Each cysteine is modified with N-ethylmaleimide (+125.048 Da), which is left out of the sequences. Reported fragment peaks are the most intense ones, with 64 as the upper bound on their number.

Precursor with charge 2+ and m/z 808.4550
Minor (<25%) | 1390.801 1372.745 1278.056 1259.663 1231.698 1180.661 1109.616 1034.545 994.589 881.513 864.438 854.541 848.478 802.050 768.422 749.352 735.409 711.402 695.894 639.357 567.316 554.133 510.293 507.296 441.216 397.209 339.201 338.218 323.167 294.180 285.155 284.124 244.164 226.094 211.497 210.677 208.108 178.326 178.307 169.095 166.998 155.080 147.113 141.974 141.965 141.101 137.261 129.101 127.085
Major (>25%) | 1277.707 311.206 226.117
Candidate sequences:
* GPALPADLLGPEAGIPK | high, 99%
Mods: none
Elemental formula: C74H122N18O22
Mass error: -1.6 ppm
Share of listed intensity explained: 82%
Backbone bonds with an ion: 12 of 16
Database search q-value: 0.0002
Protein match: BY PROTMAP: gi|472586754|gb|EMS24273.1| signal recognition particle subunit SRP19 [Rhodosporidium toruloides NP11] gi|647398167|emb|CDR41797.1| RHTO0S06e06502g1_1 [Rhodosporidium toruloides] (FGENESH: predicted gene_3.440, A0A0K3CB61)
Protein positions: 33-49
Taxon: Rhodotorula toruloides
Order taken from the database: G1-P2, P11-G14
Fragment ions:
ion	m/z
a2	127.085
y1-18	129.101
int(PA-28)	141.101
y1	147.113
b2	155.080
int(PA)	169.095
b3-18	208.108
b3	226.117
y2	244.164
int(PAD)	284.124
a4	311.206
b4	339.201
int(LPAD)	397.209
b6	507.296
int(PADLL)	510.293
int(PADLLG)	567.316
y13^2	639.357
y14^2	695.894
y7	711.402
b8	735.409
y8	768.422
b9	848.478
y9	881.513
y10	994.589
y11	1109.616
y12	1180.661
b14	1259.663
y13	1277.707
b15	1372.745
y14	1390.801

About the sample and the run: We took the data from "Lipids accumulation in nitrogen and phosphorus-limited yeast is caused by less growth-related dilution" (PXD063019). Organisms in this study: Yarrowia lipolytica and Rhodotorula toruloides. The protein sample was treated with trypsin for digestion. Fragmentation mode: HCD.